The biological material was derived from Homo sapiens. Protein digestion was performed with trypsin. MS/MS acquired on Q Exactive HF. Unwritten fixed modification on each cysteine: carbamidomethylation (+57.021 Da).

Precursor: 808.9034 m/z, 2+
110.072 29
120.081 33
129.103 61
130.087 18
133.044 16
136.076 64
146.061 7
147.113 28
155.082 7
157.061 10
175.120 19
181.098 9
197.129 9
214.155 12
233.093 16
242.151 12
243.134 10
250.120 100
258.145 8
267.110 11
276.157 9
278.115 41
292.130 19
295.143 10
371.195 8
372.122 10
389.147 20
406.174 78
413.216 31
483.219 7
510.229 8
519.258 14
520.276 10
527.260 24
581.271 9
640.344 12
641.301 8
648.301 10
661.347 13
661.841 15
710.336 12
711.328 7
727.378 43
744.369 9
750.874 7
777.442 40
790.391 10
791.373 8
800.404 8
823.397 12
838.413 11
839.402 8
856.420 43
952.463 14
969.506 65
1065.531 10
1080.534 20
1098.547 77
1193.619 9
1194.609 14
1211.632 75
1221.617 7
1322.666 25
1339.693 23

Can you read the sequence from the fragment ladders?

Charge 2+ and m/z 808.9034 put the neutral mass of the precursor at 1615.792 Da.

y fragments, read from the C-terminus, starting with one water and one proton (19.018):
y1 147.113: +128.095 = K
y2 276.157: +129.044 = E
y3 413.216: +137.059 = H
y4 527.260: +114.044 = N
y5 640.344: +113.084 = L/I
y6 727.378: +87.034 = S
y7 856.420: +129.042 = E
y8 969.506: +113.086 = L/I
y9 1098.547: +129.041 = E
y10 1211.632: +113.085 = L/I
y11 1339.693: +128.061 = Q
The gap from the last y ion to the whole peptide (MH+) is 277.11, which corresponds to perhaps N + Y (order unknown)

b fragments, read from the N-terminus, starting with one proton (1.007):
b2 278.115: +277.108 = perhaps N + Y (order unknown)
b3 406.174: +128.059 = Q
b4 519.258: +113.084 = L/I
b5 648.301: +129.043 = E

The steps fix <gap 277.108>QLELESLNHEK, where a mass stands for residues that they leave open. L = Leu or Ile.

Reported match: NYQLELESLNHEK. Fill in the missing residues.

NY weighs 277.106, for the gap of 277.108.
Peptide mass: 1615.784 Da (calculated).

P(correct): 0.99
Marked peaks: 147.113 (y1 +K) | 276.157 (y2 +E) | 413.216 (y3 +H) | 527.260 (y4 +N) | 640.344 (y5 +L) | 727.378 (y6 +S) | 856.420 (y7 +E) | 969.506 (y8 +L) | 1098.547 (y9 +E) | 1211.632 (y10 +L) | 1339.693 (y11 +Q) | 278.115 (b2 +NY) | 406.174 (b3 +Q) | 519.258 (b4 +L) | 648.301 (b5 +E) | 129.103 (y1-H2O) | 130.087 (y1-NH3) | 258.145 (y2-H2O) | 510.229 (y4-NH3) | 838.413 (y7-H2O) | 1080.534 (y9-H2O) | 1193.619 (y10-H2O) | 1194.609 (y10-NH3) | 1322.666 (y11-NH3) | 661.347 (y11-H2O^2) | 661.841 (y11-NH3^2) | 389.147 (b3-NH3) | 250.120 (a2) | 214.155 (int QL-CO) | 242.151 (int QL) | 243.134 (int LE) | 267.110 (int HE) | 292.130 (int YQ) | 371.195 (int QLE) | 110.072 (imm H) | 136.076 (imm Y)